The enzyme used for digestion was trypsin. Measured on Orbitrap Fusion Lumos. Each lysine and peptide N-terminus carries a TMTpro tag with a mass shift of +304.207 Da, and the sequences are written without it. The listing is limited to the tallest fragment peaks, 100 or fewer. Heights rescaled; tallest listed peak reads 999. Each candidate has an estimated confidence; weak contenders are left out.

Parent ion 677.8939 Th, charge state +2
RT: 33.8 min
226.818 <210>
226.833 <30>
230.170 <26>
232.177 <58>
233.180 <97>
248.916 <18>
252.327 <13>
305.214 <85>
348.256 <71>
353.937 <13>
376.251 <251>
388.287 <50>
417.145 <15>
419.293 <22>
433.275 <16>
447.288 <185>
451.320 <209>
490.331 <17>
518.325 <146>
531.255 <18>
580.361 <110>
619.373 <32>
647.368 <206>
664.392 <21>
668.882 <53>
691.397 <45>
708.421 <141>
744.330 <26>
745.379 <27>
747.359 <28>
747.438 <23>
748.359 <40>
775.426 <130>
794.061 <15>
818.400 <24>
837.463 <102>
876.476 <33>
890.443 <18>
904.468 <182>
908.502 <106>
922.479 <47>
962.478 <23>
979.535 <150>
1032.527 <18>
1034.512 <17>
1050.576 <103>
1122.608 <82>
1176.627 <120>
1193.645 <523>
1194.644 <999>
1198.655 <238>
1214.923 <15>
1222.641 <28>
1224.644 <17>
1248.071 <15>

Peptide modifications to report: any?
The answer is no.

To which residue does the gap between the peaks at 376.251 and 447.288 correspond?
The spacing of 71.037 matches alanine (A), whose residue mass is 71.037.

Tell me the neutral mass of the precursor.
1353.773 Da, the result of (m/z minus 1.00728) times 2.

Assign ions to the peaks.
451.320 -> y(1) +K, 580.361 -> y(2) +E, 708.421 -> y(3) +Q, 837.463 -> y(4) +E, 908.502 -> y(5) +A, 979.535 -> y(6) +A, 376.251 -> b(1) +A, 447.288 -> b(2) +A, 518.325 -> b(3) +A, 647.368 -> b(4) +E, 775.426 -> b(5) +Q, 904.468 -> b(6) +E, 691.397 -> y(3)-NH3, 348.256 -> a(1), 419.293 -> a(2), 490.331 -> a(3), 619.373 -> a(4), 876.476 -> a(6), 305.214 -> tag ion

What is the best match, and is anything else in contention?
1. AAAEQEK [0.99]

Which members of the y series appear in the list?
y1, y2, y3, y4, y5 and y6.

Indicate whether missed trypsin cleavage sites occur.
There are none.

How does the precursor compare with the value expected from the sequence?
We calculate m/z 677.8947, so the error is -1.2 ppm.